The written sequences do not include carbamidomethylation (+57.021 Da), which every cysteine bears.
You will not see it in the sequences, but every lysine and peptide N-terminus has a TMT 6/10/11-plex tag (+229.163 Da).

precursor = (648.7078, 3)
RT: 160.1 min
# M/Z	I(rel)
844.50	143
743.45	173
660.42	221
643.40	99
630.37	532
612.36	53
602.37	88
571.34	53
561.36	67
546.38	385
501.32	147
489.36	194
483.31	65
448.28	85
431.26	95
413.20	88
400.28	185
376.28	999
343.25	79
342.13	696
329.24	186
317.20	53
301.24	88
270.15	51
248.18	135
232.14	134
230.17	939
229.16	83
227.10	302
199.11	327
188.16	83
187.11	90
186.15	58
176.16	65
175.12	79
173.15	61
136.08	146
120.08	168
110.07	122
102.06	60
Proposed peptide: VATELTPEDVNGLK 99%
Calculated mass: 1943.0981 Da; Precursor error: +1.8 ppm; Explained intensity: 77%; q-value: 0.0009; Precursor neutral mass: 1943.102 Da; Residues the ladder does not order: P7-V10
Peak identities: 376.28 [y1 +K]; 489.36 [y2 +L]; 546.38 [y3 +G]; 660.42 [y4 +N]; 329.24 [b1 +V]; 400.28 [b2 +A]; 501.32 [b3 +T]; 630.37 [b4 +E]; 743.45 [b5 +L]; 844.50 [b6 +T]; 643.40 [y4-NH3]; 483.31 [b3-H2O]; 612.36 [b4-H2O]; 301.24 [a1]; 602.37 [a4]; 199.11 [internal TP]; 227.10 [internal PE]; 342.13 [internal PED]; 102.06 [E immonium]; 230.17 [whole tag]

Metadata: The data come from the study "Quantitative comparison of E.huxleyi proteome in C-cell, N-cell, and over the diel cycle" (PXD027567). The sample derives from Emiliania huxleyi. Digestion of the proteins employed trypsin. How were the spectra acquired? On Q Exactive HF, using HCD.